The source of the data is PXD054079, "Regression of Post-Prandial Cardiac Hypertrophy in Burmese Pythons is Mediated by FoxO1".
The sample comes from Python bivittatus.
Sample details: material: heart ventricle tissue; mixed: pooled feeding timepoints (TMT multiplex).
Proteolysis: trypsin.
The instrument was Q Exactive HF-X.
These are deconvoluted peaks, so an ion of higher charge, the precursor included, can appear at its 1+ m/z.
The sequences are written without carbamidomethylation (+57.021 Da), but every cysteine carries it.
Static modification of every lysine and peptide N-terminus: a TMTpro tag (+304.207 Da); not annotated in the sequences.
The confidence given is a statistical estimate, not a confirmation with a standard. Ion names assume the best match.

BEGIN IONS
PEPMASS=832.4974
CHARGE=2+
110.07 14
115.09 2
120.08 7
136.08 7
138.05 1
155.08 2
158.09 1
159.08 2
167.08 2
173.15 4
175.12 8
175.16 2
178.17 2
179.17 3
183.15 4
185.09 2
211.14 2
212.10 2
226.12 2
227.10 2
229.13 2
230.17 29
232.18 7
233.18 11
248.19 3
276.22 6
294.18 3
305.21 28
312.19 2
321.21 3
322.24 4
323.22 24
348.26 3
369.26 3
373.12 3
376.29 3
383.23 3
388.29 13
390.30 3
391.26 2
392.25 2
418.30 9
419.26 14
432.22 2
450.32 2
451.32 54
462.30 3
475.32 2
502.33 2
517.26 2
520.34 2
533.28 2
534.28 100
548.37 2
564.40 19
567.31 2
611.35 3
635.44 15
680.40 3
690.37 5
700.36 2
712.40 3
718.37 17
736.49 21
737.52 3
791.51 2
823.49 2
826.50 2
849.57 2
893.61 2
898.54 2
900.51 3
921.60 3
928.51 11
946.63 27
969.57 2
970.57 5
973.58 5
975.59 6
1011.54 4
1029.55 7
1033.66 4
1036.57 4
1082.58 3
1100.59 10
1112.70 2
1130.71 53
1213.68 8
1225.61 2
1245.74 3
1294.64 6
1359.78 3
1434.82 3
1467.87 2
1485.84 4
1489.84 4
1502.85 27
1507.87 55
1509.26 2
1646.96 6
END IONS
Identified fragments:
m/z 167.08: PS-H2O internal
m/z 183.15: PI-CO internal
m/z 185.09: PS internal
m/z 211.14: PI internal
m/z 294.18: PIT-H2O internal
m/z 305.21: tag ion
m/z 312.19: PIT internal
m/z 383.23: PITA internal
m/z 391.26: a1
m/z 419.26: b1
m/z 451.32: y1
m/z 517.26: b2-NH3
m/z 534.28: b2
m/z 564.40: y2
m/z 567.31: PSPITA internal
m/z 635.44: y3
m/z 690.37: a4
m/z 700.36: b4-H2O
m/z 718.37: b4
m/z 736.49: y4
m/z 823.49: precursor-H2O^2
m/z 849.57: y5
m/z 900.51: a6
m/z 928.51: b6
m/z 946.63: y6
m/z 1011.54: b7-H2O
m/z 1029.55: b7
m/z 1033.66: y7
m/z 1082.58: b8-H2O
m/z 1100.59: b8
m/z 1112.70: y8-H2O
m/z 1130.71: y8
m/z 1213.68: b9
m/z 1245.74: y9
Proposed peptide: NDPSPITALK
Probability correct: 99%
Modifications: only the fixed ones; Elemental formula: C62[13C]14H128N14[15N]4O22; Explained intensity: 55%; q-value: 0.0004; From protein: Interferon regulatory factor 2-binding protein 1 (IRF2BP1, A0A9F5INV0); Position in protein: 256-265